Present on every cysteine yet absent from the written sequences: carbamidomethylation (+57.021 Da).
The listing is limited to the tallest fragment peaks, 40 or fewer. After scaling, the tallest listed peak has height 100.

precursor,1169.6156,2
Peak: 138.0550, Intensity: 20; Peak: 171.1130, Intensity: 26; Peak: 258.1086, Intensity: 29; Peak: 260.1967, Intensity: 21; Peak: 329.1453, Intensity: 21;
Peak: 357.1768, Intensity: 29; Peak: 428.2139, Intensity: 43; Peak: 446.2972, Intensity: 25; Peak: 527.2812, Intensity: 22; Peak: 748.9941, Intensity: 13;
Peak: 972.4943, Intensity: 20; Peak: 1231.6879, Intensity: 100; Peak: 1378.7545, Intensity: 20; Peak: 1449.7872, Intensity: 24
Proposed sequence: AVAGEVSFQAFPSSASKLDSVLK - fairly high, 90%
Elemental formula: C105H168N26O34
Calculated monoisotopic mass: 2337.2216 Da
Precursor mass error: -2.1 ppm
Share of listed intensity explained: 82%
Backbone bonds with an ion: 8 of 22
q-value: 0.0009
Source protein: VWFA domain-containing protein (BOX15_Mlig022224g1, A0A267GJ37)
Protein's organism: Macrostomum lignano
Observed mass: 2337.217 Da
Order not fixed by the main ion series: A1-V2, A3-E5, S7-Q9, P12-D19, S20-V21, L22-K23
Fragment matches:
260.1967,y2+
446.2972,y4+
1231.6879,y12+
1378.7545,y13+
1449.7872,y14+
171.1130,b2+
428.2139,b5+
527.2812,b6+
258.1086,internal AGE
357.1768,internal VAGE

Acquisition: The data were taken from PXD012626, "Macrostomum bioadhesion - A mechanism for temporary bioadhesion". The origin of the sample is Macrostomum lignano. Sample details: strain: DV1; material: adhesive footprints. Proteolysis: trypsin. Fragmentation: HCD; instrument: Q Exactive.